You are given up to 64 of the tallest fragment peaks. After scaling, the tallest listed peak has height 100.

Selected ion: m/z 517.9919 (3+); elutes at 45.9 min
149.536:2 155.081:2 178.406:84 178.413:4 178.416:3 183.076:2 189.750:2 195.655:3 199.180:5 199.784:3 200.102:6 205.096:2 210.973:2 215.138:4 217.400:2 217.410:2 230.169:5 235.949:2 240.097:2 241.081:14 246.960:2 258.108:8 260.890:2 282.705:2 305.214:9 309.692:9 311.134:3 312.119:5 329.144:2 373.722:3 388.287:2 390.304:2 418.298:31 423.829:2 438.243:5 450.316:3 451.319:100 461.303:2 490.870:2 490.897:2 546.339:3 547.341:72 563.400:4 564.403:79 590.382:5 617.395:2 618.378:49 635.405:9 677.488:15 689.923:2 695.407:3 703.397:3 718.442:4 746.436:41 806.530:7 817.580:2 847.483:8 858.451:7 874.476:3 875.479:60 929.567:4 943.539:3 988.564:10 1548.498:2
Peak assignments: {"451.32": "y1", "564.40": "y2", "282.71": "y2^2", "677.49": "y3", "806.53": "y4", "418.30": "b1", "547.34": "b2", "618.38": "b3", "746.44": "b4", "875.48": "b5", "988.56": "b6", "858.45": "b5-NH3", "390.30": "a1", "590.38": "a3", "718.44": "a4", "847.48": "a5", "200.10": "int(AQ)", "240.10": "int(QE-H2O)", "258.11": "int(QE)", "311.13": "int(EAQ-H2O)", "329.14": "int(EAQ)", "305.21": "cleaved tag"}
Rank 1: (tmtpro)-IEAQELLK(tmtpro) - high, 99%
Precursor mass error: +0.6 ppm | Protein match: Tyrosine-protein kinase Fer (FER, P16591) | Species: Homo sapiens | Neutral mass: 1550.954 Da

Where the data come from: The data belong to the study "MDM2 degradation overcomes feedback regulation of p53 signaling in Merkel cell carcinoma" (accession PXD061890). Sampled organism(s): Homo sapiens. Proteins were cut into peptides with trypsin. Acquired on Orbitrap Fusion Lumos with HCD.